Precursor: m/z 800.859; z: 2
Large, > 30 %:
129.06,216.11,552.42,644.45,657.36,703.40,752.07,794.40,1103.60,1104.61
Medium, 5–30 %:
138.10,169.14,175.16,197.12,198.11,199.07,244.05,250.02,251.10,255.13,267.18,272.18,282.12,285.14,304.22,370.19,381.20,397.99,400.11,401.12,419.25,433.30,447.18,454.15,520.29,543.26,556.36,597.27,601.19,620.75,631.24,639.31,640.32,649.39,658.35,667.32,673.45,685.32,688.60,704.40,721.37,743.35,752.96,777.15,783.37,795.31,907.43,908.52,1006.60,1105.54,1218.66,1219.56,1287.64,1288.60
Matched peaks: 175.16 -> y1, 304.22 -> y2, 433.30 -> y3, 520.29 -> y4, 657.36 -> y5, 794.40 -> y6, 397.99 -> y6^2+, 907.43 -> y7, 1006.60 -> y8, 1103.60 -> y9, 552.42 -> y9^2+, 1218.66 -> y10, 216.11 -> b2, 649.39 -> b11^2+, 639.31 -> y5-H2O, 640.32 -> y5-NH3, 1287.64 -> y11-H3PO4, 644.45 -> y11-H3PO4^2+, 198.11 -> b2-H2O, 285.14 -> b3-H3PO4, 400.11 -> b4-H3PO4, 752.07 -> p-H3PO4^2+, 658.35 -> y5 13C, 795.31 -> y6 13C, 908.52 -> y7 13C, 1104.61 -> y9 13C, 1219.56 -> y10 13C, 1288.60 -> y11-H3PO4 13C
Hits:
* SKS[Phospho]DPVLHHSEER | 98%
Chemical formula: C63H102N21O26P
Cleavages seen: 11 of 12
Source protein: Endosomal transmembrane epsin interactor 1 (Entrep1, Q4FZH1)
Precursor neutral mass: 1599.703 Da

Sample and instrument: Taxon: Mus musculus. Data were collected on Orbitrap Fusion Lumos. The fragment scans are low resolution (about ±0.5 m/z).